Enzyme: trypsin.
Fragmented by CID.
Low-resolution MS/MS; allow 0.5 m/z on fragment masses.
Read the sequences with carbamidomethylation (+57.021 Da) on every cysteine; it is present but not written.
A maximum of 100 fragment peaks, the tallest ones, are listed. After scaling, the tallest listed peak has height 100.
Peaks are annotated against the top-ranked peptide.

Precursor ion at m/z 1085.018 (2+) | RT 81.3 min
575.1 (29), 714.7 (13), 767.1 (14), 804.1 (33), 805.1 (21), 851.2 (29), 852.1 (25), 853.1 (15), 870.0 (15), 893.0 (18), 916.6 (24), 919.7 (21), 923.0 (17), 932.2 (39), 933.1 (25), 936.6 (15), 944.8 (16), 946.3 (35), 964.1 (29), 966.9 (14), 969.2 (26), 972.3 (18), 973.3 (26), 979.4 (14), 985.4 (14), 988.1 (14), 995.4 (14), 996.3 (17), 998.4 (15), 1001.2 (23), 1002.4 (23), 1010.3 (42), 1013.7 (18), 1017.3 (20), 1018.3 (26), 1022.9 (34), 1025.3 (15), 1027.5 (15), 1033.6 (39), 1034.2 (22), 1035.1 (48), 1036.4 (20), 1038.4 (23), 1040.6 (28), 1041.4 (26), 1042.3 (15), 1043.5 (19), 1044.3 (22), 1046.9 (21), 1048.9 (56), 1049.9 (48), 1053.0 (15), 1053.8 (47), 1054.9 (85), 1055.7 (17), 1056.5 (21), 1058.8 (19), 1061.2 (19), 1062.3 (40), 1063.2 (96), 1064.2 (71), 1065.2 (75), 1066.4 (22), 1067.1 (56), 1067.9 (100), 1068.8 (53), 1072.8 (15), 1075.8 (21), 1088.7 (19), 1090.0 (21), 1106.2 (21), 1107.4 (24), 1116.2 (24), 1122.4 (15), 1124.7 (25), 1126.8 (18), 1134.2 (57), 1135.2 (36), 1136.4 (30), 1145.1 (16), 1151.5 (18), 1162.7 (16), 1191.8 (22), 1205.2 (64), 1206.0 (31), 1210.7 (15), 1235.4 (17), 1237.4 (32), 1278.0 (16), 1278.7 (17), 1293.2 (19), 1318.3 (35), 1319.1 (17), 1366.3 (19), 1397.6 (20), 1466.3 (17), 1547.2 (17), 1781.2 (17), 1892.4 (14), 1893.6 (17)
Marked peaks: 575.1 y(6), 804.1 y(8) +TQ, 932.2 y(9) +Q, 1063.2 y(10) +M, 1134.2 y(11) +A, 1205.2 y(12) +A, 1318.3 y(13) +L, 851.2 b(8), 964.1 b(9) +L, 1035.1 b(10) +A, 1106.2 b(11) +A, 1237.4 b(12) +M, 1466.3 b(14) +QT, 946.3 b(9)-H2O, 1017.3 b(10)-H2O, 1075.8 precursor-H2O²⁺, 805.1 y(8) isotope, 933.1 y(9) isotope, 1064.2 y(10) isotope, 1135.2 y(11) isotope, 1206.0 y(12) isotope, 1319.1 y(13) isotope
Hits:
  FGDGFVEVLAAMQTQGEAGNK (prob. 99%)
Molecular formula: C94H145N25O32S
Cleavages seen: 8 of 20
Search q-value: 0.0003
Neutral mass: 2168.021 Da
Residues whose order the peaks leave open: F1-V8, G16-K21